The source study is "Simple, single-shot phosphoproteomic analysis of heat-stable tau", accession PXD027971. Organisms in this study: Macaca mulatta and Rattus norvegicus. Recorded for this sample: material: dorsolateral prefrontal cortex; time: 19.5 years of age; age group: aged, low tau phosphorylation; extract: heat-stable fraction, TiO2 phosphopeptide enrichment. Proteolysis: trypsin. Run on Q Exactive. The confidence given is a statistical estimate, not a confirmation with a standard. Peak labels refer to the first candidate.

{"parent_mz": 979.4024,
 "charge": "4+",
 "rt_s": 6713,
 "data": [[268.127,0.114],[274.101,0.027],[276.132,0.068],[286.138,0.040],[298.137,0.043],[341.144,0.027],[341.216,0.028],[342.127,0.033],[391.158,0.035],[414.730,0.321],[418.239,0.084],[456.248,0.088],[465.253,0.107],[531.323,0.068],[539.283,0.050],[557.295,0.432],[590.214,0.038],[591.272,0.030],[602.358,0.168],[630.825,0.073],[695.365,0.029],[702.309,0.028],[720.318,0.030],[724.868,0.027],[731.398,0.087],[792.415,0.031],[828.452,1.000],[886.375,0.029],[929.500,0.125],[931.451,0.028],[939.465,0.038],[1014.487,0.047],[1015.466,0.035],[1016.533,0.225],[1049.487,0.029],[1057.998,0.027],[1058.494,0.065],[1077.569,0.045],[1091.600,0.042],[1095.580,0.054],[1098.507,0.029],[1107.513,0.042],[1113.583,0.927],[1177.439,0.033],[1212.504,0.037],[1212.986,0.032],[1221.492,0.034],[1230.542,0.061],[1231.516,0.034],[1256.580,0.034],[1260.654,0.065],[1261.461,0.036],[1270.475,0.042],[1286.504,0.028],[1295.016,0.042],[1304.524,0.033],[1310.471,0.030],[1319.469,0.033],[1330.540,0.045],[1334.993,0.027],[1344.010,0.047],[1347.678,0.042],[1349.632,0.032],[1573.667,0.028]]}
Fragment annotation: y3 +KDR at 418.24 | y4 +I at 531.32 | y5 +A at 602.36 | y6 +E at 731.40 | y7 +P at 828.45 | y7^2 at 414.73 | y8 +T at 929.50 | y8^2 at 465.25 | y9 +S at 1016.53 | y10 +P at 1113.58 | y10^2 at 557.30 | y11 +F at 1260.65 | y11^2 at 630.83 | y12 +S at 1347.68 | y13^2 +T at 724.87 | y33^3 at 1286.50 | b3 +GFA at 276.13 | b4 +D at 391.16 | b6 +SL at 591.27 | b7 +E at 720.32 | y8-H2O^2 at 456.25 | y10-H2O at 1095.58 | b7-H2O at 702.31 | b23-NH3^2 at 1319.47 | int PST-H2O at 268.13 | int ADS at 274.10 | int PST at 286.14 | int PEA at 298.14
Proposed sequence: GFADSLEQTNHEKDS[Phospho]ESS[Phospho]NDDTSFPSTPEAIKDR
Reliability: 0.20
Runners-up: GFADSLEQTNHEKDSES[Phospho]S[Phospho]NDDTSFPSTPEAIKDR [0.15]; GFADSLEQTNHEKDS[Phospho]ES[Phospho]SNDDTSFPSTPEAIKDR [0.15]; GFADSLEQT[Phospho]NHEKDSESS[Phospho]NDDTSFPSTPEAIKDR [0.10]